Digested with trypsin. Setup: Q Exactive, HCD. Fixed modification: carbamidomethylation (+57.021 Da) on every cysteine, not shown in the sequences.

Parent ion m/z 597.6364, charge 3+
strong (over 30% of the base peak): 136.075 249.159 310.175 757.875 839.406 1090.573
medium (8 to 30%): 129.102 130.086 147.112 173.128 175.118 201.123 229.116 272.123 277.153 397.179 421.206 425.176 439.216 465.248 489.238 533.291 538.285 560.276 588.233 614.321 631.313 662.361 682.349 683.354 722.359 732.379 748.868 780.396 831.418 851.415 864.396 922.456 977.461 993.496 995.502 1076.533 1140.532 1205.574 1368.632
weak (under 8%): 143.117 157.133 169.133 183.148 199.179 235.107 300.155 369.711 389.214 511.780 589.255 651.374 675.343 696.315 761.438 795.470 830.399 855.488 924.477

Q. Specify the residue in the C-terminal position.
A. Lysine (K).

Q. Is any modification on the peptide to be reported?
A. No reportable modification.

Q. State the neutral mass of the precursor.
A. Mass (neutral) 1789.887 Da, computed as (m/z − 1.00728) × 3.

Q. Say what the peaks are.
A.
y1 +K: 147.112
y2 +Y: 310.175
y3 +E: 439.216
y4 +V: 538.285
y5 +L: 651.374
y9: 1090.573
y10++ +H: 614.321
y12++ +TD: 722.359
y13++ +A: 757.875
y14++ +Y: 839.406
b2 +IY: 277.153
b10: 1140.532
y1-H2O: 129.102
y1-NH3: 130.086
y3-H2O: 421.206
y13-H2O++: 748.868
y14-H2O++: 830.399
a2: 249.159
int VE-CO: 201.123
int VE: 229.116
int YA: 235.107
int ATDH: 425.176
Imm-Y: 136.075

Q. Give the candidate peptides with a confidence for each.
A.
1) IYATDHPDQVLVEYK [0.99]